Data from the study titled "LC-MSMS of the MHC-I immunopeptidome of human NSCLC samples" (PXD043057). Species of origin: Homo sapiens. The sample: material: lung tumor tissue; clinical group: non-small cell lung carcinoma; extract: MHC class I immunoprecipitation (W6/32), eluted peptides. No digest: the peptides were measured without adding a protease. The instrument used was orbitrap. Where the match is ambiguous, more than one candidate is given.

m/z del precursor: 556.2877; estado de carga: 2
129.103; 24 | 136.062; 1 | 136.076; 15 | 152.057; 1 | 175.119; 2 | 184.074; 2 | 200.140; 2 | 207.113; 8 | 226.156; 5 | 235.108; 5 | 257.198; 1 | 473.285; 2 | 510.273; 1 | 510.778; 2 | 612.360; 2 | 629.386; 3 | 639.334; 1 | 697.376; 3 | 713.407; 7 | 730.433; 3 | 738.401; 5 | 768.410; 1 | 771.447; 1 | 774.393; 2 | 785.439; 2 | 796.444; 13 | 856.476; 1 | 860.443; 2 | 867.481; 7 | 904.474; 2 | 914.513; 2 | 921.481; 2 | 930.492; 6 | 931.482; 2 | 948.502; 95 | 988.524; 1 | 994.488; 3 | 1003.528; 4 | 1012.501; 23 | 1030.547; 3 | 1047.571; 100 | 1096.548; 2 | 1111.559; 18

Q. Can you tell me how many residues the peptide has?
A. Residue count: 9.

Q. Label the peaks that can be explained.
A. y(4) 473.285; y(5) +R 629.386; y(6) +T 730.433; y(8) +AM(+15.99) 948.502; b(2) +YA 235.108; b(8) 994.488; y(5)-NH3 612.360; y(6)-NH3 713.407; y(7)-NH3 860.443; y(8)-H2O 930.492; y(8)-NH3 931.482; b(7)-CH4SO 774.393; a(2) 207.113; Y immonium 136.076

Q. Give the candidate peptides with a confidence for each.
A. YAM(+15.99)TRAQRV
P(correct): 99%

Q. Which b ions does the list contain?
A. b2 and b8.

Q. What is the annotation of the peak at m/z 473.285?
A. It is y(4) at m/z 473.285: the last 4 residues (AQRV), charge 1+.

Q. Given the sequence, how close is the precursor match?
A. The calculated m/z equals 556.2875; accordingly, the error equals +0.4 ppm.

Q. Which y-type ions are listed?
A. y4, y5, y6 and y8.